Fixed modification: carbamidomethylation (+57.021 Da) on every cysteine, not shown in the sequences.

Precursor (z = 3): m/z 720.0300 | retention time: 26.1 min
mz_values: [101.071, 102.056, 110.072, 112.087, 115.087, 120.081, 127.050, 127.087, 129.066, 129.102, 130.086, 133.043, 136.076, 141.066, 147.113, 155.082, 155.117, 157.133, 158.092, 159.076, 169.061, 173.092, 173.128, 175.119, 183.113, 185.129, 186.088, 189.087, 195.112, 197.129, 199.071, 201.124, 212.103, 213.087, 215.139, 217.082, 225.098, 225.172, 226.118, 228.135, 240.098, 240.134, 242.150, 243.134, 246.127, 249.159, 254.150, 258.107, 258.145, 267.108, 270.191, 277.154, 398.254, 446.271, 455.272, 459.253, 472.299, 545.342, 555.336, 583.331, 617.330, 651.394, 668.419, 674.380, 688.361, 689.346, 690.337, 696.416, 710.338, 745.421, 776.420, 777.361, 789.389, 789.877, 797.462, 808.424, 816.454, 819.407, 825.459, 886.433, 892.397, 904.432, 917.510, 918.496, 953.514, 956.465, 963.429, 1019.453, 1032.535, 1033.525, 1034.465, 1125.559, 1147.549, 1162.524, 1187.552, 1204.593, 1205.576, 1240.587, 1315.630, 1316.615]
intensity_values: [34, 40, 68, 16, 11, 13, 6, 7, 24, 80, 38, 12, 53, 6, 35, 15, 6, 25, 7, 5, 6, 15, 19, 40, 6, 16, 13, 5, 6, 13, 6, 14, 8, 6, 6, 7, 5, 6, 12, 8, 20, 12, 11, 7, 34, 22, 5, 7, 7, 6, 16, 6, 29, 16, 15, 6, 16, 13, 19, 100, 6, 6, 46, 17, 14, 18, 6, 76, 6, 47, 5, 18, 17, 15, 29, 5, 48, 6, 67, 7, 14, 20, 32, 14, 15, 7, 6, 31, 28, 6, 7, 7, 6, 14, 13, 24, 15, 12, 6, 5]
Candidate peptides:
1. RLQGQLEQGDDTAAERLEK picked at isotope +1, probability 0.90
Modifications: none | Formula: C88H149N29O34 | Monoisotopic mass: 2156.0822 Da | Organism: Homo sapiens | Observed mass: 2157.068 Da (M+1 peak) | Order not fixed by the main ion series: R1-L2, R16-E18
What each peak is: 101.071 is imm(Q) | 102.056 is imm(E) | 112.087 is imm(R-NH3) | 127.087 is b2-NH3^2 | 129.102 is y1-H2O | 130.086 is y1-NH3 | 147.113 is y1 | 258.145 is y2-H2O | 270.191 is b2 | 398.254 is b3 | 455.272 is b4 | 459.253 is y8^2 | 545.342 is y4 | 555.336 is a5 | 583.331 is b5 | 668.419 is a6 | 674.380 is y5 | 696.416 is b6 | 745.421 is y6 | 797.462 is a7 | 808.424 is b7-NH3 | 816.454 is y7 | 825.459 is b7 | 917.510 is y8 | 953.514 is b8 | 1032.535 is y9 | 1125.559 is b10 | 1147.549 is y10 | 1187.552 is y11-NH3 | 1204.593 is y11 | 1240.587 is b11 | 1315.630 is y12-NH3

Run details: The sample originates from Homo sapiens. The sample: strain: HUVEC (primary human umbilical vein endothelial cells); material: endothelial cells; treatment: interleukin 1-beta; extract: cytoplasmic fraction; method: Q Exactive, data-dependent acquisition, label-free. The sample was digested using trypsin. The fragmentation method was HCD.